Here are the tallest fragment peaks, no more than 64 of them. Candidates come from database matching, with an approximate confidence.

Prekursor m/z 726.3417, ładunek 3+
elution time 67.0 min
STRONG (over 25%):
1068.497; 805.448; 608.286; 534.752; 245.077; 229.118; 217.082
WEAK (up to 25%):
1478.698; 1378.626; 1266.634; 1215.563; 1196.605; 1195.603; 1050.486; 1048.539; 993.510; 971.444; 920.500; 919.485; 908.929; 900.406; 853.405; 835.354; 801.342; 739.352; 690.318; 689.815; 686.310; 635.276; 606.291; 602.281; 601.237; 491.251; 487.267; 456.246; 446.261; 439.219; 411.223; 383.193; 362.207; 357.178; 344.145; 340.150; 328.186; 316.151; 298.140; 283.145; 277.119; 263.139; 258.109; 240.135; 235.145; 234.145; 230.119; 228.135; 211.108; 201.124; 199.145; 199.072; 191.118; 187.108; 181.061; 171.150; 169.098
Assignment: DEVQEVVYFPAVDHDAESK (99%)
Chemical formula: C96H141N23O35
Calculated monoisotopic mass: 2175.9960 Da
Error: +3.3 ppm
Bond coverage: 12 of 18
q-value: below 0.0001
Protein match: Secernin-1 (Scrn1, Q9CZC8)
Location: 33-51
Species: Mus musculus
Observed mass: 2176.003 Da
Ion assignments:
234.145: y2
686.310: y6
801.342: y7
900.406: y8
971.444: y9
1068.497: y10
534.752: y10 2+
1215.563: y11
608.286: y11 2+
1378.626: y12
689.815: y12 2+
739.352: y13 2+
853.405: y15 2+
245.077: b2
344.145: b3
1050.486: y10-H2O
908.929: y16-NH3 2+
217.082: a2
316.151: a3
169.098: int(PA)
171.150: int(VV-CO)
199.145: int(VV)
201.124: int(EV-CO)
211.108: int(EV-H2O)
228.135: int(VQ)
229.118: int(EV)
235.145: int(VY-CO)
258.109: int(QE)
263.139: int(VY)
328.186: int(EVV)
357.178: int(EVQ)
362.207: int(VVY)
383.193: int(PAVD)
456.246: int(VQEV)
491.251: int(EVVY)
635.276: int(PAVDHD)
690.318: y12 2+ 13C

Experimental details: Sample source (organism): Mus musculus. Conditions of this sample: material: brain tryptic digest; dose: 100 ng peptide injected. The sample was digested using trypsin. Spectra from Q Exactive, fragmentation method HCD.